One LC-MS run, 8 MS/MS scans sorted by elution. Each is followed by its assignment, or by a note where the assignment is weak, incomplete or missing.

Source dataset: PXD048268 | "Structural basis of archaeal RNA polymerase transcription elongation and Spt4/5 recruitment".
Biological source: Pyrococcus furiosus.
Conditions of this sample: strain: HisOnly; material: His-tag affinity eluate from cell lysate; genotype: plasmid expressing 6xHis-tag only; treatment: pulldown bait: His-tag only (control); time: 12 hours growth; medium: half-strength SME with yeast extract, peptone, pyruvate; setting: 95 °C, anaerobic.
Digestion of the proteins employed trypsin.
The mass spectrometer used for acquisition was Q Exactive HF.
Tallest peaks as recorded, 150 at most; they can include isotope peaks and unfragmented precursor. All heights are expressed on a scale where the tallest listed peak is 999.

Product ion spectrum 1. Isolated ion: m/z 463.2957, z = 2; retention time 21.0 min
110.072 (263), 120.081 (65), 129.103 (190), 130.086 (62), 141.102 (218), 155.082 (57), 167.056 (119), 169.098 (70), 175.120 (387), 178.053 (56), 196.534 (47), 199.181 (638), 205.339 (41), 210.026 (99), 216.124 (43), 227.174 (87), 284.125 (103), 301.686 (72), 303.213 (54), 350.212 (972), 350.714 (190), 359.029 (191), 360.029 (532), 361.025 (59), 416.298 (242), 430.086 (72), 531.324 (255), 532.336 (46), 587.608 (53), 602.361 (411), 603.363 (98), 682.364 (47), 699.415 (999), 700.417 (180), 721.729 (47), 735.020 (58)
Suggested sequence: ILPADIKR
Confidence in the match: 99%
Formula: C42H76N12O11 | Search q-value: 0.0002 | Protein: Probable tRNA pseudouridine synthase B (truB, Q7LWY0)
Peak labels: y6 = 699.415, y6^2+ = 350.212, a2 = 199.181, y5 = 602.361, y1 = 175.120, y4 = 531.324, y3 = 416.298, int(PA-CO) = 141.102, y6^2+ iso1 = 350.714, y6 iso1 = 700.417, int(PAD) = 284.125, y5 iso1 = 603.363, b2 = 227.174, y5^2+ = 301.686, int(PA) = 169.098, y2 = 303.213

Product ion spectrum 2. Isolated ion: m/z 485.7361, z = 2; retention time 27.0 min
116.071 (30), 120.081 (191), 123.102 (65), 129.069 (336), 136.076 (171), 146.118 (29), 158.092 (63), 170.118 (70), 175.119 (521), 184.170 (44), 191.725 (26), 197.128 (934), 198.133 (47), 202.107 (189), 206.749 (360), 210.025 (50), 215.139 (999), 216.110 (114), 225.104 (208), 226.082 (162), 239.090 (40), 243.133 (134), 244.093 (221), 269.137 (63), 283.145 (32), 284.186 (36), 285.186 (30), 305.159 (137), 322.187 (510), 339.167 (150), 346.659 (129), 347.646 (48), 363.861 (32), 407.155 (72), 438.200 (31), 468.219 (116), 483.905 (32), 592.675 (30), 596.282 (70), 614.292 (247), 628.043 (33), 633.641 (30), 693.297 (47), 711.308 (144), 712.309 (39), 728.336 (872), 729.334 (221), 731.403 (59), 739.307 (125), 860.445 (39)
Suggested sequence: EINEYFR
Confidence in the match: 95%
Formula: C44H63N11O14 | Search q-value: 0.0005 | Protein: Vitamin B12-dependent ribonucleoside-diphosphate reductase (rnr, E7FHX6)
Peak labels: a2 = 215.139, y5 = 728.336, y1 = 175.119, y2 = 322.187, y4 = 614.292, y5 iso1 = 729.334, int(NE) = 244.093, imm(F) = 120.081, imm(Y) = 136.076, int(NE-H2O) = 226.082, b3-H2O = 339.167, y5-NH3 = 711.308, y2-NH3 = 305.159, b2 = 243.133, y3-NH3 = 468.219, int(NEY) = 407.155, y4-H2O = 596.282, y1-NH3 = 158.092, y5-NH3 iso1 = 712.309

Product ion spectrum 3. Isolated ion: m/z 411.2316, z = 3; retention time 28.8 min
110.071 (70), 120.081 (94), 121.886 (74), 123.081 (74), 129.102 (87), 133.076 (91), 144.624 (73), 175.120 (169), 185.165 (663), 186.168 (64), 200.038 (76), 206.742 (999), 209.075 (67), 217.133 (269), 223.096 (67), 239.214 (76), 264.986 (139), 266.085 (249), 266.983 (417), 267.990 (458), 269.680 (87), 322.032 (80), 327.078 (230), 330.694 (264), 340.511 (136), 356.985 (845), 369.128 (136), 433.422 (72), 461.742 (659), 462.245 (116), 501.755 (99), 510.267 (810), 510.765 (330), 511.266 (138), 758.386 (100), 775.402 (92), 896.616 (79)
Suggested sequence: IVPFDESRIR
Confidence in the match: 95%
Formula: C55H90N16O16 | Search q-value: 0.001 | Protein: Vitamin B12-dependent ribonucleoside-diphosphate reductase (rnr, E7FHX6)
Peak labels: y8^2+ = 510.267, a2 = 185.165, y7^2+ = 461.742, y8^2+ iso1 = 510.765, y5^2+ = 330.694, y1 = 175.120, y8^2+ iso2 = 511.266, y7^2+ iso1 = 462.245, y6-NH3 = 758.386, y8-NH3^2+ = 501.755, imm(F) = 120.081, y6 = 775.402, a2 iso1 = 186.168

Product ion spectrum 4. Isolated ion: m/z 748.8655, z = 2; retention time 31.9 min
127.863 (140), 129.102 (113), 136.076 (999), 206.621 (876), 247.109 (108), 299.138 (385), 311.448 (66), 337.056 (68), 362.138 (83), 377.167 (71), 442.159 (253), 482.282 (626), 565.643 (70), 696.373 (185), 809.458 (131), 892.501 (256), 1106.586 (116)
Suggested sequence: YYDVM[Oxidation]IVDHGLR
Confidence in the match: 90%
Formula: C67H101N17O20S | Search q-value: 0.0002 | Protein: Oxidative cyclase (PF0041, Q8U4N9)
Peak labels: imm(Y) = 136.076, y4 = 482.282, a2 = 299.138, y8-CH4SO = 892.501, b3 = 442.159, y6 = 696.373, y7 = 809.458, int(VM[Oxidation]) = 247.109, int(DVM[Oxidation]) = 362.138

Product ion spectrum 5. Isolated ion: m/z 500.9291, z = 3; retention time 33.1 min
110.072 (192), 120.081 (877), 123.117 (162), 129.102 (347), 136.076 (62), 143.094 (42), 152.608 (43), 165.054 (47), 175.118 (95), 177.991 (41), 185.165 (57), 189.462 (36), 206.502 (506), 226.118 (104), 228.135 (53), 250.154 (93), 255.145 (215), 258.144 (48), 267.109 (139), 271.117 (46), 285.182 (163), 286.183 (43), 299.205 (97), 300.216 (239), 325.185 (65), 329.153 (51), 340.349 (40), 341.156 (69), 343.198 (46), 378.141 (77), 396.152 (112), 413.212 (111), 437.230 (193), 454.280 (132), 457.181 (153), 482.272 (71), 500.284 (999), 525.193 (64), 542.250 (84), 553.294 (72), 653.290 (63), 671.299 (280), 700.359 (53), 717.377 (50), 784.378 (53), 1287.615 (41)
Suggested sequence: DKVLNFIEEHEK
Confidence in the match: 90%
Formula: C67H105N17O22 | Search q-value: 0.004 | Protein: Serine hydroxymethyltransferase (glyA, Q8U039)
Peak labels: imm(F) = 120.081, y1-H2O = 129.102, y5 = 671.299, imm(H) = 110.072, int(EEH) = 396.152, y3 = 413.212, b2-H2O = 226.118, y4 = 542.250, int(EEH-H2O) = 378.141, b5-NH3 = 553.294, b3-H2O = 325.185, int(EEHE) = 525.193, y5-H2O = 653.290, b6-NH3 = 700.359, y6 = 784.378, b6 = 717.377, y2-H2O = 258.144, b3 = 343.198

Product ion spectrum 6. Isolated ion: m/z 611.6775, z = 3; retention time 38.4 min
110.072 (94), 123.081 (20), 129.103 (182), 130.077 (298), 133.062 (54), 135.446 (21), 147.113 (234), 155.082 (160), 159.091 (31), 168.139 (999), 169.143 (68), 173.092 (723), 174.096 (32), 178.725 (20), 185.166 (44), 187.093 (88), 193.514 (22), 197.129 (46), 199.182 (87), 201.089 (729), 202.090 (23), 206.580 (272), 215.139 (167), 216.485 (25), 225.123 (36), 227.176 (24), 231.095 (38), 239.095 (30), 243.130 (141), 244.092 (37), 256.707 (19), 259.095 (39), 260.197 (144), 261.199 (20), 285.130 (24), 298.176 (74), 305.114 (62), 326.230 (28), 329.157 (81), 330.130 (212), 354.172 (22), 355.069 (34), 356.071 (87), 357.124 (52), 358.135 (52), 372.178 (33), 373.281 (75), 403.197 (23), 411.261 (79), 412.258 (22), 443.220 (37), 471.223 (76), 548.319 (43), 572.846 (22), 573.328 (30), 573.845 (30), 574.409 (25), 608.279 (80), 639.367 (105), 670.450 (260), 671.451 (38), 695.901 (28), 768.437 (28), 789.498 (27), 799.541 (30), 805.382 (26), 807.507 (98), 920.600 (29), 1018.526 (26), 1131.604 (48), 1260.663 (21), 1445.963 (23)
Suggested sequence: AEELLDQNIHPSIIIK
Confidence in the match: 99%
Formula: C82H137N21O26 | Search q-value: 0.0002 | Protein: Thermosome subunit (PFDSM3638_09940, A0A5C0XS07)
Peak labels: b2 = 201.089, a2 = 173.092, y6 = 670.450, y1 = 147.113, b3 = 330.130, y1-H2O = 129.103, y2 = 260.197, y11^2+ = 639.367, y7 = 807.507, imm(H) = 110.072, int(LL-CO) = 199.182, int(PSII) = 411.261, int(LDQN) = 471.223, y3 = 373.281, int(PSI) = 298.176, int(DQN) = 358.135, int(EE) = 259.095, y6 iso1 = 671.451, b4 = 443.220, int(DQ) = 244.092, int(EEL) = 372.178, a2 iso1 = 174.096, y10-NH3^2+ = 573.328, y8 = 920.600, y12^2+ = 695.901, y7-H2O = 789.498, int(LL) = 227.176, y10-H2O^2+ = 572.846, y2 iso1 = 261.199

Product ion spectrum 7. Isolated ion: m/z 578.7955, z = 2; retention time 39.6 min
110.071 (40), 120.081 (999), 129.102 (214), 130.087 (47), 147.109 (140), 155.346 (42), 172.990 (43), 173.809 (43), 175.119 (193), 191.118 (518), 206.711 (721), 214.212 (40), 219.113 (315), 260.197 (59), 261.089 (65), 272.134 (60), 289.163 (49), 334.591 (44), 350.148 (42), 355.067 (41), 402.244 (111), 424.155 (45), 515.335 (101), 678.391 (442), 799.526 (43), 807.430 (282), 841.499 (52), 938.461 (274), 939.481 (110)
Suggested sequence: FAMEYLINR
Confidence in the match: 99%
Formula: C53H81N13O14S | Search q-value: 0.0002 | Protein: Solute-binding protein family 5 domain-containing protein (PF0190, Q8U499)
Peak labels: imm(F) = 120.081, a2 = 191.118, y5 = 678.391, b2 = 219.113, y6 = 807.430, y7 = 938.461, y1 = 175.119, y3 = 402.244, y4 = 515.335, int(ME) = 261.089, y2-NH3 = 272.134, y2 = 289.163, int(MEY) = 424.155, b3 = 350.148

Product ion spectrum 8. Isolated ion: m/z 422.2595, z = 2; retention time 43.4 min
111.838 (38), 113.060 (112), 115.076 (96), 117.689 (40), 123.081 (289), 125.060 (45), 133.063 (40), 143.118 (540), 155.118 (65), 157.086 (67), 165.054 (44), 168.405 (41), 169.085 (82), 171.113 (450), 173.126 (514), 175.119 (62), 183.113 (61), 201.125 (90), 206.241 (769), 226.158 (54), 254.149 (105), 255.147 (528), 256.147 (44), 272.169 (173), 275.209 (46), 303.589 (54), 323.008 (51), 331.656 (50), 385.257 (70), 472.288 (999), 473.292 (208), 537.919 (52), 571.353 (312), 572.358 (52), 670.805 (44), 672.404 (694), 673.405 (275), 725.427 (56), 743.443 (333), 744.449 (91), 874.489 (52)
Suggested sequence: no reliable match